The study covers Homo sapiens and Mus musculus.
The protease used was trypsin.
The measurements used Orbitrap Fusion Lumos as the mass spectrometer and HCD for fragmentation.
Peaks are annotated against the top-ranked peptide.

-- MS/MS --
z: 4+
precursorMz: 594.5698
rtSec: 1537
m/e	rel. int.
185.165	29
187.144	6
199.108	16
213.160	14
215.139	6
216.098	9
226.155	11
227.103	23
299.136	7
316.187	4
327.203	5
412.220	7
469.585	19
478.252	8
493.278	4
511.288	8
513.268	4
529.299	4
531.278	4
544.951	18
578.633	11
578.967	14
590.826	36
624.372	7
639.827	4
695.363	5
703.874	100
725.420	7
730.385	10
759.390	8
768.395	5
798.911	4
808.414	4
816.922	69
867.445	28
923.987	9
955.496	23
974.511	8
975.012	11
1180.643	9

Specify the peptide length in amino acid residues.
Residues: 21.

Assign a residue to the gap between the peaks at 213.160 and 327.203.
Observed difference: 114.043. Matching residue: asparagine (N). Residue mass: 114.043.

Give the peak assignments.
* 185.17 = a2
* 187.14 = TI-CO internal
* 199.11 = TP internal
* 213.16 = b2
* 215.14 = TI internal
* 216.10 = NT internal
* 226.16 = PK internal
* 227.10 = PE internal
* 299.14 = PNS internal
* 316.19 = TTI internal
* 327.20 = b3
* 469.59 = y12+++
* 478.25 = y8++
* 511.29 = b5-H2O
* 529.30 = b5
* 544.95 = y14+++
* 578.63 = y15+++
* 578.97 = y15+++ iso1
* 590.83 = y10++
* 624.37 = b6-H2O
* 695.36 = y12-NH3++
* 703.87 = y12++
* 725.42 = b7-H2O
* 730.39 = y6
* 759.39 = y13-H2O++
* 768.40 = y13++
* 808.41 = y14-NH3++
* 816.92 = y14++
* 867.45 = y15++
* 923.99 = y16++
* 955.50 = y8
* 974.51 = y17++
* 975.01 = y17++ iso1
* 1180.64 = y10

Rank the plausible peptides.
LVNTTITPEPEPKPQPNSREK
ID confidence: 99%
Lower-ranked matches: none found

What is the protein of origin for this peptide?
Leucine zipper protein 1 (LUZP1, Q86V48, Homo sapiens), residues 673 to 693; number of other genes with the same peptide: 2.

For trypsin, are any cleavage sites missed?
1, after R19.

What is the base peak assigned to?
The ion y12++ gives the peak at m/z 703.874; it corresponds to the last 12 residues (PEPKPQPNSREK), charge 2+.